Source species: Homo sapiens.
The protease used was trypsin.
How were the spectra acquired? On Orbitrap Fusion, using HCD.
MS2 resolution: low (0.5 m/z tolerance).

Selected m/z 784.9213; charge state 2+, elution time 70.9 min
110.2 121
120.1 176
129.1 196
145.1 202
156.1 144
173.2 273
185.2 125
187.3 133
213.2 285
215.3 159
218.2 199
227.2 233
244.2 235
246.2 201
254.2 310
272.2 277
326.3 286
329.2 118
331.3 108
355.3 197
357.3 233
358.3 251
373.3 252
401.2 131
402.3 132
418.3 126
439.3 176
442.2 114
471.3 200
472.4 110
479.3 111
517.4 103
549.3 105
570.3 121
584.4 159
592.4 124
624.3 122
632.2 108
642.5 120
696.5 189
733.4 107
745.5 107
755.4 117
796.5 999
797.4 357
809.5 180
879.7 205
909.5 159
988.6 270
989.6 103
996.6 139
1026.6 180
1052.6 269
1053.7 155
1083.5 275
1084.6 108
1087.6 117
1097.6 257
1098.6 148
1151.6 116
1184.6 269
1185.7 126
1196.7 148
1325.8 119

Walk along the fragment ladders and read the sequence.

Precursor m/z 784.9213 at 2+ works out to 1567.828 Da neutral mass.

The y series is read from the C-terminus and starts from water plus a proton (19.018):
y1 156.1: +137.1 = H
y2 213.2: +57.1 = G
y3 326.3: +113.1 = L/I
y4 439.3: +113.0 = L/I
y5 570.3: +131.0 = M
y7 796.5: +226.2 = possibly E + P, or L/I + L/I (order not shown)
y8 909.5: +113.0 = L/I
y9 996.6: +87.1 = S
y10 1083.5: +86.9 = S
y11 1184.6: +101.1 = T
Final y -> MH+: 384.2 = residues not identified by this step

The b ladder begins at 1.007 (a proton) and is read from the N-terminus:
b2 215.3: +214.3 = possibly D + V, or L/I + T (order not shown)
b3 272.2: +56.9 = G

The complement of y 1184.6 lies 113.0 from b 272.2: L/I

From these steps alone: (214.3 Da)GLTSSL(226.2 Da)MLLGH. Each L may be isoleucine.

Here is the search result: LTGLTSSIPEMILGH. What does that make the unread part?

LT accounts for the 214.3 gap (calc. 214.132).
PE accounts for the 226.2 gap (calc. 226.095).
The peptide's calculated mass is 1567.828 Da.

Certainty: 99%
Fragment assignments:
110.2	H immonium
156.1	y1
187.3	a2
213.2	y2
215.3	b2
244.2	a3
254.2	b3-H2O
272.2	b3
326.3	y3
357.3	a4
439.3	y4
570.3	y5
642.5	b7-H2O
745.5	a8
755.4	b8-H2O
796.5	y7
797.4	y7 isotope
909.5	y8
996.6	y9
1083.5	y10
1084.6	y10 isotope
1184.6	y11
1185.7	y11 isotope